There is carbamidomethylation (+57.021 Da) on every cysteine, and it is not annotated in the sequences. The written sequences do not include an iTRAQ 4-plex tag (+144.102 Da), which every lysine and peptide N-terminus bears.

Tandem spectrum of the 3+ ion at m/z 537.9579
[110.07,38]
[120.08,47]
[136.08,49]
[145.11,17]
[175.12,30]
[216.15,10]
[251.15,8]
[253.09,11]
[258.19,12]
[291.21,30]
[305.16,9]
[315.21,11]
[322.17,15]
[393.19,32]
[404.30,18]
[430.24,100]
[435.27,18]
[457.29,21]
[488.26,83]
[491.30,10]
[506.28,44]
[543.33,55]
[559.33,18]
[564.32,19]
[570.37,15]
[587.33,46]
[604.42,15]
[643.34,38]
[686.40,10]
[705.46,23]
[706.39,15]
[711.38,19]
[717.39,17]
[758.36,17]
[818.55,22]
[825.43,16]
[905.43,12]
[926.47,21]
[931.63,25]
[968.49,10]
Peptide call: GTQGVVTNFEIFR - 99%
Mods: only the fixed ones
Elemental formula: C70[13C]3H114N19[15N]O21
Theoretical neutral mass: 1610.8538 Da
Explained intensity: 34%
Observed mass: 1610.852 Da
Order not fixed by the main ion series: G1-G4, I11-F12
Peak assignments:
* 120.08 = F immonium
* 145.11 = intact tag
* 175.12 = y1+
* 305.16 = y2-NH3+
* 435.27 = y3+
* 488.26 = b4+
* 559.33 = a5+
* 564.32 = y4+
* 587.33 = b5+
* 686.40 = b6+
* 711.38 = y5+
* 825.43 = y6+
* 926.47 = y7+

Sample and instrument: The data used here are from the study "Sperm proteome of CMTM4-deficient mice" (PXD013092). The material is from Mus musculus. Recorded for this sample: material: sperm; itraq mix: Cmtm4 knockout and wild type. Proteins were subjected to digestion with trypsin. The instrument was Q Exactive.